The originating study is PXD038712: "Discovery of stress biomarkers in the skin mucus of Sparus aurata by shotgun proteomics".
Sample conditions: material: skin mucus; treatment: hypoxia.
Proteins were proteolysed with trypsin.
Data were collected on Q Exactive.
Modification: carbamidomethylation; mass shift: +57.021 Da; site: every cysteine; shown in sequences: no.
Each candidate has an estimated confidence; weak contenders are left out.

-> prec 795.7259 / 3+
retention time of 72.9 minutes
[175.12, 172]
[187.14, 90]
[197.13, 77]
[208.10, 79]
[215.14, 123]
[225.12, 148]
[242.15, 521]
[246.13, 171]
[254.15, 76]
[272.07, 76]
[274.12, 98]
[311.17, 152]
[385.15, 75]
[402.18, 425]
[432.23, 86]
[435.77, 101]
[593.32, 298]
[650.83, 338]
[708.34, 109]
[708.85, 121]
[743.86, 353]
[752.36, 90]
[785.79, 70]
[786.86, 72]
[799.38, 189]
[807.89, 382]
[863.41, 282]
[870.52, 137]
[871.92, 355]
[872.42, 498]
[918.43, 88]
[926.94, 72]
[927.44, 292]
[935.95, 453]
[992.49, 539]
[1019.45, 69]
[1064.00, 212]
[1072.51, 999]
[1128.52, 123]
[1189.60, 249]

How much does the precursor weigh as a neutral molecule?
2384.156 Da, calculated as (m/z − 1.00728) × 3.

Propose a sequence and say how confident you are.
IQCLQQQADDAEDRAQVLQR, secure

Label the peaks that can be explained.
y1 175.12 | y7 870.52 | y7²⁺ 435.77 | y10²⁺ 593.32 | y11²⁺ 650.83 | y12²⁺ 708.34 | y13²⁺ 743.86 | y14²⁺ 807.89 | y15²⁺ 871.92 | y16²⁺ 935.95 | y17²⁺ 992.49 | y18²⁺ 1072.51 | b2 242.15 | b3 402.18 | y14-NH3²⁺ 799.38 | y15-NH3²⁺ 863.41 | y16-H2O²⁺ 926.94 | y16-NH3²⁺ 927.44 | y18-NH3²⁺ 1064.00 | b2-NH3 225.12 | b3-NH3 385.15 | int CL-CO 246.13 | int CL 274.12 | y12²⁺ isotope 708.85 | y15²⁺ isotope 872.42

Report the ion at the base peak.
m/z 1072.51 corresponds to y18²⁺, i.e. the last 18 residues (CLQQQADDAEDRAQVLQR), charge 2+.

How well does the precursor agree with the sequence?
The computed m/z is 795.7240; the error is therefore +2.3 ppm.

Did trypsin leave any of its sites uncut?
1, after R14.